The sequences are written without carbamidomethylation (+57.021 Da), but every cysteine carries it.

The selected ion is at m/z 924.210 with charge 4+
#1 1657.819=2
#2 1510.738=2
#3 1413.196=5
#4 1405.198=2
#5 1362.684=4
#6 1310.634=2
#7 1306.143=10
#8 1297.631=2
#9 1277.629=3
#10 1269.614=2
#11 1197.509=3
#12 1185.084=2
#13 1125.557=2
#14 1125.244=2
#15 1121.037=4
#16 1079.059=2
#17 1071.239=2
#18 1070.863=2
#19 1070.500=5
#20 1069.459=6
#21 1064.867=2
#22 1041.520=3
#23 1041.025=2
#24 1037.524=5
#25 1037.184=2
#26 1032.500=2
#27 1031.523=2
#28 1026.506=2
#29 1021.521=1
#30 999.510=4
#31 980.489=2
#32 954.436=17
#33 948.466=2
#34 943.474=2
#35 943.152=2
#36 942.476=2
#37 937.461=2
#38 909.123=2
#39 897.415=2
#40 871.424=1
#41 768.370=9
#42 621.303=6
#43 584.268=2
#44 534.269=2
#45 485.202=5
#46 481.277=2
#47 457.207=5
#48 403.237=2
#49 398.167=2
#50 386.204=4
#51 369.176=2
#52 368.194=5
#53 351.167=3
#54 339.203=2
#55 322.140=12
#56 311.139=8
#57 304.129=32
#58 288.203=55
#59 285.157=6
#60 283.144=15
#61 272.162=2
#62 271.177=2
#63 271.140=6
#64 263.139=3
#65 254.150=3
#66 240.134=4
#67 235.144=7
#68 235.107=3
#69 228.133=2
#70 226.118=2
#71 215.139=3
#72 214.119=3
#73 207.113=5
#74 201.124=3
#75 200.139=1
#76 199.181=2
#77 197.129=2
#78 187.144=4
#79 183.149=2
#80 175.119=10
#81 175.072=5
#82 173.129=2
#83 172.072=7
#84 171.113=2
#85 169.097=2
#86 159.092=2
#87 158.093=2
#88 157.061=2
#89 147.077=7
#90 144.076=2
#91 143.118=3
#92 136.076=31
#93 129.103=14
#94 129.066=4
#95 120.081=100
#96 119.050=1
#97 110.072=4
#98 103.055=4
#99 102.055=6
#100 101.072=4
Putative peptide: SSFYVNGLTLGGQKCSVIRDSLLQDGEFSMDLR via the M+1 peak
Match probability: 80%
Not ruled out: SSFYVN[Deamidated]GLTLGGQKCSVIRDSLLQDGEFSMDLR - 10%
Species: Homo sapiens | Precursor neutral mass: 3692.811 Da (M+1 peak)
Explained peaks, taking the likeliest candidate:
- immonium Q, 101.072
- immonium E, 102.055
- immonium F, 120.081
- immonium Y, 136.076
- internal GL-CO, 143.118
- internal NG-CO, 144.076
- a2, 147.077
- b2-H2O, 157.061
- y1-NH3, 158.093
- internal GL, 171.113
- internal NG, 172.072
- internal SL-CO, 173.129
- b2, 175.072
- y1, 175.119
- internal LT-CO, 187.144
- internal LT-H2O, 197.129
- internal SL, 201.124
- internal SF-CO, 207.113
- internal VN, 214.119
- internal LT, 215.139
- internal LGG, 228.133
- internal SF, 235.107
- internal YV-CO, 235.144
- internal GLT-H2O, 254.150
- internal YV, 263.139
- internal VNG, 271.140
- y2-NH3, 271.177
- internal GLT, 272.162
- internal FY-CO, 283.144
- internal NGL, 285.157
- y2, 288.203
- b3-H2O, 304.129
- internal FY, 311.139
- b3, 322.140
- y3-NH3, 386.204
- y3, 403.237
- a4, 457.207
- b4, 485.202
- y4, 534.269
- b5, 584.268
- y5, 621.303
- y6, 768.370
- y7, 897.415
- y25^3+, 942.476
- y8, 954.436
- y18-NH3^2+, 1032.500
- y28^3+, 1037.184
- y28^3+ 13C, 1037.524
- y18^2+, 1041.025
- y18^2+ 13C, 1041.520
- y9, 1069.459
- y19^2+, 1121.037
- y20^2+, 1185.084
- y10, 1197.509
- y22^2+, 1277.629
- y23-NH3^2+, 1297.631
- y23^2+, 1306.143
- y24^2+, 1362.684
- y25^2+, 1413.196
- y13, 1510.738

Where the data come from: The sample derives from Homo sapiens. Experimental condition: material: peripheral blood mononuclear cells; treatment: inflammatory stimulation plus dexamethasone; extract: cytoplasmic proteins. The sample was digested using trypsin. Frag. method: HCD.